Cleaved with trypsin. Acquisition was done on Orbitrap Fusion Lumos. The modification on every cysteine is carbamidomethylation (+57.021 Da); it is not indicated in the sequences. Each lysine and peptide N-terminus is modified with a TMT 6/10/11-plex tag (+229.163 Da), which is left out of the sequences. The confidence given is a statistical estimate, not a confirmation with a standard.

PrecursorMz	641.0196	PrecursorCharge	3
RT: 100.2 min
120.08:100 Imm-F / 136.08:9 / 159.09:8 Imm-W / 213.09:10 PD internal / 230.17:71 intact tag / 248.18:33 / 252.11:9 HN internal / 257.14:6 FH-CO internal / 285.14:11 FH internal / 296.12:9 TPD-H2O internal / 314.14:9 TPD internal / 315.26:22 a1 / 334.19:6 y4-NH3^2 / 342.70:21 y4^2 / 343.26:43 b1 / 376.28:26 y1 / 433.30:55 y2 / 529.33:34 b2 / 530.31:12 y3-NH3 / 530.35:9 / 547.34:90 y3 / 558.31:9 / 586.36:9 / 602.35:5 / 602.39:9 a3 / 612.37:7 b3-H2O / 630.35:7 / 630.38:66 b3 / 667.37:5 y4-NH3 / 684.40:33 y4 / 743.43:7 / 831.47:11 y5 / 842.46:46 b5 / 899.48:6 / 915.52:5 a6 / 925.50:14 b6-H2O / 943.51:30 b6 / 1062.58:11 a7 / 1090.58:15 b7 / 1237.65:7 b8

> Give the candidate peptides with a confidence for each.
IWTPDTFFHNGK
ID confidence: very high